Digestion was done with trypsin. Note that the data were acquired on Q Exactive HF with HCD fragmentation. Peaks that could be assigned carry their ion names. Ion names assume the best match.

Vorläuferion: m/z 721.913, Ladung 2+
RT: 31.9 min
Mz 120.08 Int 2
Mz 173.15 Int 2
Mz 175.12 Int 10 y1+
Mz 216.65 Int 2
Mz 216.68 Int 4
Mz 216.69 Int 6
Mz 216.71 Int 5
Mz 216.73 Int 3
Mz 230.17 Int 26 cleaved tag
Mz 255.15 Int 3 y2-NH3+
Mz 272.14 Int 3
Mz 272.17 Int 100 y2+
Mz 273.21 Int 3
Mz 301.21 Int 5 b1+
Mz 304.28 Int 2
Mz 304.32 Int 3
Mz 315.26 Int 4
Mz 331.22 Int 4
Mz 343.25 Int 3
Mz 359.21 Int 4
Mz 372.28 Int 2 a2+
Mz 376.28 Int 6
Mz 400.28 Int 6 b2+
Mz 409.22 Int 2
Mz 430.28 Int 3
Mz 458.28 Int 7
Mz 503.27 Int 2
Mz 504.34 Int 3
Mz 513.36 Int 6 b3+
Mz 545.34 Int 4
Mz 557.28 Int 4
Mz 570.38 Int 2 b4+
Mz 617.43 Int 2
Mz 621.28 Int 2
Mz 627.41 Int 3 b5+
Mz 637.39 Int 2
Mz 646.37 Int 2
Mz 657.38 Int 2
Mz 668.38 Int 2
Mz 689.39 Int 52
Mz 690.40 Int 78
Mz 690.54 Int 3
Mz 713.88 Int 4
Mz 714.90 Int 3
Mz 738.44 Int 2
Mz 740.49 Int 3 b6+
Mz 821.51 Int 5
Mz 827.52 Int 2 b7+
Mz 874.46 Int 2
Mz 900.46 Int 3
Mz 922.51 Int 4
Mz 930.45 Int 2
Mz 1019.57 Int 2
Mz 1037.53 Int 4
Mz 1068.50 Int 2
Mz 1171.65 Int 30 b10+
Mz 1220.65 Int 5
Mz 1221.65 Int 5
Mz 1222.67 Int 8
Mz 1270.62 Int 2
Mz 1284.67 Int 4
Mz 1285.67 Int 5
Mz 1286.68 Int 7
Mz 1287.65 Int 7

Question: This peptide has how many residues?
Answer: The peptide has 12 residues.

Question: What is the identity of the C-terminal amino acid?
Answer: R = arginine.

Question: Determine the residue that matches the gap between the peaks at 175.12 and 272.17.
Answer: The residue matching the gap of 97.05 is proline (P), residue mass 97.05.

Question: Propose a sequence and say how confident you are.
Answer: (tmt)-AVLGGLSQTDPR
Estimated probability: 99%

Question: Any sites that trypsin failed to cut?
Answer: No site was missed.

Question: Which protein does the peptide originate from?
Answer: Protein phosphatase (Pptc7, A6J1A7), residues 14 to 25.

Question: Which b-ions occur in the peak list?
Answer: b1, b2, b3, b4, b5, b6, b7 and b10.

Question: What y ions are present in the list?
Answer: y1 and y2.